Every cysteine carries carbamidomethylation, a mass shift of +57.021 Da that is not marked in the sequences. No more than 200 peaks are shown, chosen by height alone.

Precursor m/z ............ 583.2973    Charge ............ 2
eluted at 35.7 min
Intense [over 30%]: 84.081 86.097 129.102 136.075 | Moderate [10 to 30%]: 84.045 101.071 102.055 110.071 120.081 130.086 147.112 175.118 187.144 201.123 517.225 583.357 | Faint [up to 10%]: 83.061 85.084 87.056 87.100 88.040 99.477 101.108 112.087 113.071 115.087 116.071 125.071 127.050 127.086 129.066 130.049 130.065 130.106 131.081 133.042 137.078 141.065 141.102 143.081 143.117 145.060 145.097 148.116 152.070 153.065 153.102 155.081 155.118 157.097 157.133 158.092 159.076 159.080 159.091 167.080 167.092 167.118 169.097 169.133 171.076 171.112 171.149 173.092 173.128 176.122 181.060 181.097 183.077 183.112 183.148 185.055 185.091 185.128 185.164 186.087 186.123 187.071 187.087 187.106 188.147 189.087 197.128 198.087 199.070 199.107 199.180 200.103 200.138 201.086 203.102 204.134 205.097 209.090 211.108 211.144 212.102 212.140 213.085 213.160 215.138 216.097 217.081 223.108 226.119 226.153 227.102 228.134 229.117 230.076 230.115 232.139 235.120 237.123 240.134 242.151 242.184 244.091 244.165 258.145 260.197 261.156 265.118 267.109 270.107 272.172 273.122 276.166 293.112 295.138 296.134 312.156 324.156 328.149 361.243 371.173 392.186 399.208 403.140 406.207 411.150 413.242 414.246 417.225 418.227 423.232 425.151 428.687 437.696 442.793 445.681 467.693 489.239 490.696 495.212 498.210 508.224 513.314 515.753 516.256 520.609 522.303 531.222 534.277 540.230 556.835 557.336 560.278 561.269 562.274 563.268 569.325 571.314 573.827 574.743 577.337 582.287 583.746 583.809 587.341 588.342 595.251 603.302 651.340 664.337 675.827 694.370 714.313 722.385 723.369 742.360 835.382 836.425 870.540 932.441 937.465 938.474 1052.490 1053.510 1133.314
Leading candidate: LDTNAEVFTR (confidence 99%)
PTMs: none
Elemental formula: C50H80N14O18
Calculated mass: 1164.5775 Da
Precursor error: +2.2 ppm
Intensity explained: 32%
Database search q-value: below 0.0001
Protein match: Phosphoinositide phospholipase C (PHATRDRAFT_49771, B7GBU7)
Neutral mass: 1164.580 Da
Labelled peaks: y(1) at 175.118, y(2) at 276.166, y(3) at 423.232, y(4) at 522.303, y(5) at 651.340, y(6) at 722.385, y(7) at 836.425, y(8) at 937.465, y(9) at 1052.490, b(2) at 229.117, y(1)-NH3 at 158.092, y(3)-NH3 at 406.207, b(2)-H2O at 211.108, b(3)-H2O at 312.156, b(5)-NH3 at 498.210, a(2) at 201.123, immonium E-H2O at 84.045, immonium L/I at 86.097, immonium N at 87.056, immonium D at 88.040, immonium E at 102.055, immonium R-NH3 at 112.087, immonium F at 120.081, immonium L/I isotope at 87.100, y(1) isotope at 176.122, y(8) isotope at 938.474

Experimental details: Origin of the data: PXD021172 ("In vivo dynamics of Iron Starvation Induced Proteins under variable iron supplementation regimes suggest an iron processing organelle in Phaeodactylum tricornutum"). Taxonomy: Phaeodactylum tricornutum. The sample: material: cells. The digestion used trypsin. MS used: Q Exactive Plus.